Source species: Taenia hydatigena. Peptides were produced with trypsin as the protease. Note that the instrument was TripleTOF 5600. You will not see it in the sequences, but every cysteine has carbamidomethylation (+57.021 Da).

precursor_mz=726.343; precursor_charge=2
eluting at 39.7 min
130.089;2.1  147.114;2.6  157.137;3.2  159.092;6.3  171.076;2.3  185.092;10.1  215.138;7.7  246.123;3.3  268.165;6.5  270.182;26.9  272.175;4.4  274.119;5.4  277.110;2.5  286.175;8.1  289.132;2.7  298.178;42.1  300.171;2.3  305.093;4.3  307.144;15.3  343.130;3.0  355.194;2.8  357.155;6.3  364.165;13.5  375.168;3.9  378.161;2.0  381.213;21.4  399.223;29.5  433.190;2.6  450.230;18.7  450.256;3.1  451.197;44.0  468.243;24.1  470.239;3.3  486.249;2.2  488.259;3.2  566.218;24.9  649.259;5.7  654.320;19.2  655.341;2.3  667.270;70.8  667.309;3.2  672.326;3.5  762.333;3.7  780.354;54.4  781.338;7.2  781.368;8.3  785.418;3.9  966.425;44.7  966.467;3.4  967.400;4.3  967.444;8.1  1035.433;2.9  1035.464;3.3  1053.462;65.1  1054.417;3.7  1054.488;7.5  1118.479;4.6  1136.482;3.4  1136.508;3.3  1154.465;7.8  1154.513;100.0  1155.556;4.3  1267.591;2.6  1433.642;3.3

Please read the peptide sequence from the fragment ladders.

Precursor m/z 726.343 at 2+ works out to 1450.671 Da neutral mass.

The y-ion series, read from the C-terminus, with a start of 19.018 (water plus a proton):
y1 147.114: +128.096 = K
y2 307.144: +160.030 = C(+57.02)
y3 364.165: +57.021 = G
y4 451.197: +87.032 = S
y5 566.218: +115.021 = D
y6 667.270: +101.052 = T
y7 780.354: +113.084 = L/I
y8 966.425: +186.071 = W
y9 1053.462: +87.037 = S
y10 1154.513: +101.051 = T
y11 1267.591: +113.078 = L/I
Last y ion to MH+: 184.09 = a mass that would fit P + S

Starting from a proton (1.007), the b series reads from the N-terminus:
b2 185.092: +184.085 = a mass that would fit P + S
b3 298.178: +113.086 = L/I
b4 399.223: +101.045 = T
b5 486.249: +87.026 = S
b6 672.326: +186.077 = W
b7 785.418: +113.092 = L/I

So far the sequence reads [184.085 Da]LTSWLTDSGCK, with masses in place of the unread parts. Read L as L or I.

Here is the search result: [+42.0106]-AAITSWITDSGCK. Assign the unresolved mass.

184.085 Da is [+42.0106]-AA, whose residues add up to 184.085.
Whole peptide: calculated 1450.676 Da, measured 1450.671.

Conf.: 99%
Fragment matches:
147.11 → y1
159.09 → imm W
185.09 → b2
215.14 → int IT
246.12 → int SW-CO
268.17 → int AIT-H2O
270.18 → a3
272.18 → int WI-CO
274.12 → int SW
286.18 → int AIT
289.13 → y2-H2O
298.18 → b3
300.17 → int WI
305.09 → int SGC
307.14 → y2
357.16 → int TSW-H2O
364.17 → y3
375.17 → int TSW
381.21 → b4-H2O
399.22 → b4
433.19 → y4-H2O
451.20 → y4
468.24 → b5-H2O
486.25 → b5
566.22 → y5
649.26 → y6-H2O
654.32 → b6-H2O
667.27 → y6
672.33 → b6
762.33 → y7-H2O
780.35 → y7
785.42 → b7
966.43 → y8
1035.46 → y9-H2O
1053.46 → y9
1136.51 → y10-H2O
1154.51 → y10
1267.59 → y11